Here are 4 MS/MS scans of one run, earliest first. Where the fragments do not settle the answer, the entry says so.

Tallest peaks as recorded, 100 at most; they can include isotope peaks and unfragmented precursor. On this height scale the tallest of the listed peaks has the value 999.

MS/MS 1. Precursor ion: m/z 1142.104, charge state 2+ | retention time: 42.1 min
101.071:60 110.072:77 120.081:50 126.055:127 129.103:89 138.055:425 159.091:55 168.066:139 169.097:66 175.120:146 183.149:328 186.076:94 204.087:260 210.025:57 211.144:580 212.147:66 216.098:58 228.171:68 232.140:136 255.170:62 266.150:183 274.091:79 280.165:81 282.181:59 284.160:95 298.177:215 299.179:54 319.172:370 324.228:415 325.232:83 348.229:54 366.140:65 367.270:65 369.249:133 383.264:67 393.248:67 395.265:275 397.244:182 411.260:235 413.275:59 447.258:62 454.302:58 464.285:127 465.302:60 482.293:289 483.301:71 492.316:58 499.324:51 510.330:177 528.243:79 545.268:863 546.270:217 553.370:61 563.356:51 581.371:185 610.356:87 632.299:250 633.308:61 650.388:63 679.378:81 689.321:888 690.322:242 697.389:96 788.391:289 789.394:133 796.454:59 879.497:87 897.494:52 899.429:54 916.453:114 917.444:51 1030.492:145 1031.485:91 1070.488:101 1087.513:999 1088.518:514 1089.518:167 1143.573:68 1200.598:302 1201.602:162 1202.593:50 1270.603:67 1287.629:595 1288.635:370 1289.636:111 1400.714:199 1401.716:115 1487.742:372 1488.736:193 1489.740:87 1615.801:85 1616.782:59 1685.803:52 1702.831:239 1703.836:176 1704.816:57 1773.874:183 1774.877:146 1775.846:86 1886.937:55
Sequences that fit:
* VSPLLASQSLSIGNQVGSPESGR | 0.99
Protein: Acrosin-binding protein (ACRBP, Q8NEB7)
Ions assigned: 101.071: immonium Q, 169.097: b2-H2O, 175.120: y1, 183.149: internal PL-CO, 211.144: internal PL, 212.147: internal PL iso1, 216.098: internal SQ, 232.140: y2, 266.150: b3-H2O, 280.165: internal SPL-H2O, 284.160: b3, 298.177: internal SPL, 299.179: internal SPL iso1, 319.172: y3, 324.228: internal PLL, 325.232: internal PLL iso1, 369.249: a4, 395.265: internal PLLA, 397.244: b4, 411.260: internal SPLL, 492.316: b5-H2O, 510.330: b5, 528.243: y5-NH3, 545.268: y5, 546.270: y5 iso1, 553.370: a6, 563.356: b6-H2O, 581.371: b6, 610.356: internal PLLASQ, 632.299: y6, 633.308: y6 iso1, 650.388: b7-H2O, 689.321: y7, 690.322: y7 iso1, 788.391: y8, 789.394: y8 iso1, 796.454: b8, 899.429: y9-NH3, 916.453: y9, 1030.492: y10, 1070.488: y11-NH3, 1087.513: y11, 1088.518: y11 iso1, 1089.518: y11 iso2, 1200.598: y12, 1201.602: y12 iso1, 1270.603: y13-NH3, 1287.629: y13, 1288.635: y13 iso1, 1289.636: y13 iso2, 1400.714: y14, 1401.716: y14 iso1, 1487.742: y15, 1488.736: y15 iso1, 1489.740: y15 iso2, 1615.801: y16, 1685.803: y17-NH3, 1702.831: y17, 1703.836: y17 iso1, 1773.874: y18, 1774.877: y18 iso1

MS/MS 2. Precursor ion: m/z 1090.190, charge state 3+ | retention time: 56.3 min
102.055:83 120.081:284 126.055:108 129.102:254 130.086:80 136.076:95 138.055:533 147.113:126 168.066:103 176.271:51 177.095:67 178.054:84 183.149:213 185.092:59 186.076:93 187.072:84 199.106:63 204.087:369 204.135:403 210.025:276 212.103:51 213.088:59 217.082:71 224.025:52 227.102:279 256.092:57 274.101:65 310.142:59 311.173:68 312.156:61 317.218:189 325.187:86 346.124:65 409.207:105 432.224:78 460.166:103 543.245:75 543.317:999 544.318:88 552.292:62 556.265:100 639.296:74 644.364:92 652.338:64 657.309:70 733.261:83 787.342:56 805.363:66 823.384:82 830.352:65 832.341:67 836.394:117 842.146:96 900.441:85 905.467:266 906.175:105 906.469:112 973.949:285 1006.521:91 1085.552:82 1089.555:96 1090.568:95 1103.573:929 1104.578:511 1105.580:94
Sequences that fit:
* DASTENDVLTNPISEETTTFPTGGFTPEIGK | 0.90
Protein: Sperm equatorial segment protein 1 (SPESP1, Q6UW49)
Ions assigned: 102.055: immonium E, 120.081: immonium F, 129.102: y1-H2O, 130.086: y1-NH3, 147.113: y1, 187.072: b2, 199.106: internal PT, 204.135: y2, 212.103: internal NP, 217.082: internal SE, 227.102: internal PE, 256.092: b3-H2O, 274.101: b3, 317.218: y3, 325.187: internal NPI, 346.124: internal SEE, 460.166: internal TEND, 543.317: y5, 544.318: y5 iso1, 552.292: y11^2, 556.265: internal PISEE, 644.364: y6, 657.309: internal PISEET, 733.261: b7, 832.341: b8, 905.467: y9, 906.469: y9 iso1, 1006.521: y10, 1085.552: y11-H2O, 1103.573: y11, 1104.578: y11 iso1, 1105.580: y11 iso2

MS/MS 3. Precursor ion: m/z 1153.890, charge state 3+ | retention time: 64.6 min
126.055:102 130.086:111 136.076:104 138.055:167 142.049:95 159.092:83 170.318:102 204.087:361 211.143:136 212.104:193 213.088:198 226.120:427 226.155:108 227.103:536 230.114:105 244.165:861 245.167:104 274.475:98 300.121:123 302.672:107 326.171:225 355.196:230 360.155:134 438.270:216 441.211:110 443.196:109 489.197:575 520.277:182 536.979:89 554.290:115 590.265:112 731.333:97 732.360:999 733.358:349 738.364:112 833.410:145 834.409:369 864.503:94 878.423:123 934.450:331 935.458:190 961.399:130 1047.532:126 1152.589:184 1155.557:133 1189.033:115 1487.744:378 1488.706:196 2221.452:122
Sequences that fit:
* YGPDSSWWPLLNPEVETPQSQLTTPDFEPK as its M+1 isotope | 0.60
Ions assigned: 130.086: y1-NH3, 136.076: immonium Y, 159.092: immonium W, 226.155: y2-H2O, 244.165: y2, 245.167: y2 iso1, 300.121: internal PDS, 326.171: internal PEV, 355.196: y3-H2O, 360.155: internal PDF, 438.270: internal PLLN, 441.211: internal PQSQ, 489.197: internal PDFE, 520.277: y4, 554.290: internal PQSQL, 732.360: y6, 733.358: y6 iso1, 833.410: y7, 834.409: y7 iso1, 934.450: y8, 935.458: y8 iso1, 961.399: b8-H2O, 1047.532: y9, 1487.744: y13

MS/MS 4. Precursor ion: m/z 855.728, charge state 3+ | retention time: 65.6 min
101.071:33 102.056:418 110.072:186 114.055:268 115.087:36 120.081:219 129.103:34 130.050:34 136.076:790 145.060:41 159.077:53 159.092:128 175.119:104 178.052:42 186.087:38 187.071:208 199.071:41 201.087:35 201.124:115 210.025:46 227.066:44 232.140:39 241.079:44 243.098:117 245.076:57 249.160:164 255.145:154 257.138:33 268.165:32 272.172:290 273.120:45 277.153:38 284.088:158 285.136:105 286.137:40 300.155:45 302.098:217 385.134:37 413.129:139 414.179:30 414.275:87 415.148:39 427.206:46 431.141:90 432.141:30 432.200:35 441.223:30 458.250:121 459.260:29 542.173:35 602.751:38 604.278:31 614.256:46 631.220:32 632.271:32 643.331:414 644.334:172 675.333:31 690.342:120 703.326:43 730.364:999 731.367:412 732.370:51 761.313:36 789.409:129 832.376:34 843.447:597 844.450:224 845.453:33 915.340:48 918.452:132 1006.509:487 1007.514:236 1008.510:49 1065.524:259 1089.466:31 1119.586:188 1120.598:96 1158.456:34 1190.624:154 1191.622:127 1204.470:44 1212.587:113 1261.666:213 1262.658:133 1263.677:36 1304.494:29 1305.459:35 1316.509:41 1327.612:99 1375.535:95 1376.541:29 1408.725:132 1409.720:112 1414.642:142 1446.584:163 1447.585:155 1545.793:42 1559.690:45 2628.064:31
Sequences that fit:
* (ac)-AEDGEEAEFHFAALYISGQWPR | 0.99
Ions assigned: 101.071: immonium Q, 102.056: immonium E, 110.072: immonium H, 114.055: b1, 120.081: immonium F, 136.076: immonium Y, 145.060: internal SG, 159.077: internal GE-CO, 159.092: immonium W, 175.119: y1, 186.087: internal GQ, 187.071: internal GE, 201.087: internal EA, 201.124: internal IS, 227.066: internal ED-H2O, 243.098: b2, 245.076: internal ED, 249.160: internal LY-CO, 255.145: y2-NH3, 257.138: internal FH-CO, 272.172: y2, 273.120: internal SGQ, 277.153: internal LY, 284.088: internal EDG-H2O, 285.136: internal FH, 286.137: internal FH iso1, 302.098: internal EDG, 414.179: internal EFH, 415.148: b4, 427.206: internal HFAA, 431.141: internal EDGE, 432.141: internal EDGE iso1, 432.200: internal FHF, 441.223: y3-NH3, 458.250: y3, 643.331: y5, 644.334: y5 iso1, 730.364: y6, 731.367: y6 iso1, 732.370: y6 iso2, 843.447: y7, 844.450: y7 iso1, 845.453: y7 iso2, 1006.509: y8, 1007.514: y8 iso1, 1008.510: y8 iso2, 1119.586: y9, 1120.598: y9 iso1, 1190.624: y10, 1191.622: y10 iso1, 1261.666: y11, 1304.494: b11, 1375.535: b12, 1376.541: b12 iso1, 1408.725: y12, 1409.720: y12 iso1, 1446.584: b13, 1447.585: b13 iso1, 1545.793: y13, 1559.690: b14

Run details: The sample was obtained from Homo sapiens. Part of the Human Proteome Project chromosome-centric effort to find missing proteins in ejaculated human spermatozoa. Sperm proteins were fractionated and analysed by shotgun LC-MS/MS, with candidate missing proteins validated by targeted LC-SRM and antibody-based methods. Sample conditions: material: ejaculated spermatozoa. Peptides were fragmented with HCD.